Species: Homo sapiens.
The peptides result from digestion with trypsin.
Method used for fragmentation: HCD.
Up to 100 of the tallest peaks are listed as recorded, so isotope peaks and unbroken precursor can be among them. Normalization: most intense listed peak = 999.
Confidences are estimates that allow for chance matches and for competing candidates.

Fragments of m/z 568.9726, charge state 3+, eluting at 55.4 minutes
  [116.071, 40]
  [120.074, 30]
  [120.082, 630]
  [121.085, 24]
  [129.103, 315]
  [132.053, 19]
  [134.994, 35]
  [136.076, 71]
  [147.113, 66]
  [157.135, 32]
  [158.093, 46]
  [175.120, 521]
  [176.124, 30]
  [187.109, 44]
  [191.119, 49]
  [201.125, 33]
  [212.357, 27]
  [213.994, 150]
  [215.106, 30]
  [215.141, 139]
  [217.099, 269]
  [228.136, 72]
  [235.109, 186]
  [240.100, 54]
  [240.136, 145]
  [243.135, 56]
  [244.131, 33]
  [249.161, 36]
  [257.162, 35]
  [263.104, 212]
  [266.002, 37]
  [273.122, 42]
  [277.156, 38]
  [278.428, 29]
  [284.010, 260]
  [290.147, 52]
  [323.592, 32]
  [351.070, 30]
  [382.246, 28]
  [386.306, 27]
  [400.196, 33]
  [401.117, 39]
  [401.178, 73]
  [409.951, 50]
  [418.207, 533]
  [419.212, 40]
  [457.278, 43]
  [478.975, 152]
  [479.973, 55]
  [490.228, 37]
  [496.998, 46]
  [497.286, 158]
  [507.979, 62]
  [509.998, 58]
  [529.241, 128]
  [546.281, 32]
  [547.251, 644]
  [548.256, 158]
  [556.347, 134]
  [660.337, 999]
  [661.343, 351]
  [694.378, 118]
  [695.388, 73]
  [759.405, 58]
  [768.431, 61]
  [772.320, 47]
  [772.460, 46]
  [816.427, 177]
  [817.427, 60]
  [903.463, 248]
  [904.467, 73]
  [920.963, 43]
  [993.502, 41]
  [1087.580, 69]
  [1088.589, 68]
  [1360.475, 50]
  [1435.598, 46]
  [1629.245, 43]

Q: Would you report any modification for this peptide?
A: No.

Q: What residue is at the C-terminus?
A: Arginine (R)

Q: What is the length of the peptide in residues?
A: It has 15 residues.

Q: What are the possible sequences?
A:
* FDVQKALSGVLEQDR (prob. 99%)

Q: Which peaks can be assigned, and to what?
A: 660.34 (y5); 547.25 (y4); 120.08 (immonium F); 418.21 (y3); 175.12 (y1); 661.34 (y5+i); 903.46 (y8); 263.10 (b2); 235.11 (a2); 816.43 (y7); 548.26 (y4+i); 215.14 (internal LE-CO); 529.24 (y4-H2O); 401.18 (y3-NH3); 904.47 (y8+i); 228.14 (internal VQ); 1087.58 (y10); 1088.59 (y10+i); 817.43 (y7+i); 759.41 (y6); 243.14 (internal LE); 290.15 (y2); 158.09 (y1-NH3); 187.11 (internal DV-CO); 273.12 (y2-NH3); 419.21 (y3+i); 490.23 (b4); 257.16 (internal QK); 244.13 (internal SGV); 201.13 (internal LS); 400.20 (y3-H2O); 176.12 (y1+i); 215.11 (internal DV); 121.09 (immonium F+i)

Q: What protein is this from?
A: HBS1-like protein (HBS1L, Q9Y450), residues 110 to 124.

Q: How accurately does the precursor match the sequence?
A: Compared with the calculated m/z (568.9687), the error amounts to +6.9 ppm.

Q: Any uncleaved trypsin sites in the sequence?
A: 1 skipped, after K5.

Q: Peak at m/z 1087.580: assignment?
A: At m/z 1087.580 the ion is y10, which denotes the last 10 residues (ALSGVLEQDR), charge 1+.